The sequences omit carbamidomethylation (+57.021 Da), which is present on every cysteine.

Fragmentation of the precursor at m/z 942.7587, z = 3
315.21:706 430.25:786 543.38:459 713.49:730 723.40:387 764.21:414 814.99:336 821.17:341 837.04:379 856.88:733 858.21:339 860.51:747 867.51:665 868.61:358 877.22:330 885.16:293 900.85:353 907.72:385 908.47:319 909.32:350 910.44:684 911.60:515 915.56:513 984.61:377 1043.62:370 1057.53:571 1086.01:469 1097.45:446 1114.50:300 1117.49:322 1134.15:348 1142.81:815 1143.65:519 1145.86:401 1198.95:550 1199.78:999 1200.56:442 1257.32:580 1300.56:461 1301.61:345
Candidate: SGTGSFGFNASTGEYGDM[+15.9949]IAM[+15.9949]GILDPAK
ID confidence: strong
PTMs: oxidation on M18 and oxidation on M21; Molecular formula: C121H184N30O44S2; Cleavages seen: 12 of 27; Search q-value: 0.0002
Peak annotations: 315.21 y3, 430.25 y4, 543.38 y5, 713.49 y7, 723.40 b15-H2O 2+ or b8-H2O, 764.21 y14 2+, 856.88 y16 2+, 860.51 y8, 907.72 y17 2+, 908.47 b10-H2O, 1043.62 y20 2+, 1057.53 b21 2+, 1086.01 b22 2+, 1114.50 b12, 1117.49 y21 2+, 1142.81 b23 2+, 1145.86 y22 2+, 1198.95 b24 2+, 1300.56 b14, 1301.61 b14 isotope

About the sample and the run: The proteins had been digested by trypsin. Mass spectrometer: LTQ Orbitrap XL ETD. Fragment masses are of low resolution, good to about 0.5 m/z.